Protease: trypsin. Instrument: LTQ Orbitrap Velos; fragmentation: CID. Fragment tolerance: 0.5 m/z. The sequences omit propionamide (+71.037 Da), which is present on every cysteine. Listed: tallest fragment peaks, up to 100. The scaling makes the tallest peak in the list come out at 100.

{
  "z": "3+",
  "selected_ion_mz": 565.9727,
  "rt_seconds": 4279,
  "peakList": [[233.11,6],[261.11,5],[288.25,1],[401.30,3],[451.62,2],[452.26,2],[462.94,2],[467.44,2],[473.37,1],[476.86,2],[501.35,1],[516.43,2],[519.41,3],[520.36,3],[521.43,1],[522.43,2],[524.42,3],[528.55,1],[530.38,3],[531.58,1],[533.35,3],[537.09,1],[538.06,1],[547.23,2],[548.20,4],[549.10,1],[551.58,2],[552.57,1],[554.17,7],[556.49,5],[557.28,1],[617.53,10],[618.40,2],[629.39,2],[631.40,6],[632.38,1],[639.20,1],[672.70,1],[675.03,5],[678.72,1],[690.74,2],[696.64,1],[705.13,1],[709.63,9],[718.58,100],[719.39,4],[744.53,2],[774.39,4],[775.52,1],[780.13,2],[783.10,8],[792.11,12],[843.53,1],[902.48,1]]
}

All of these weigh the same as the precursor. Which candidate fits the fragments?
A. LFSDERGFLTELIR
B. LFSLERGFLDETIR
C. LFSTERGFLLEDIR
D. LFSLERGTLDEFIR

A, peptide LFSDERGFLTELIR. b and y ions with a match: 15 for A, 8 for B, 6 for C and 10 for D.

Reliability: 99%
Peak annotations: 718.58 = y12++; 792.11 = y13++; 617.53 = y10++; 709.63 = y12-H2O++; 783.10 = y13-H2O++; 631.40 = y5; 233.11 = a2; 261.11 = b2; 675.03 = y11++; 533.35 = b9++; 530.38 = y4; 401.30 = y3; 524.42 = b9-H2O++; 476.86 = b8++; 632.38 = y5 isotope; 531.58 = y4 isotope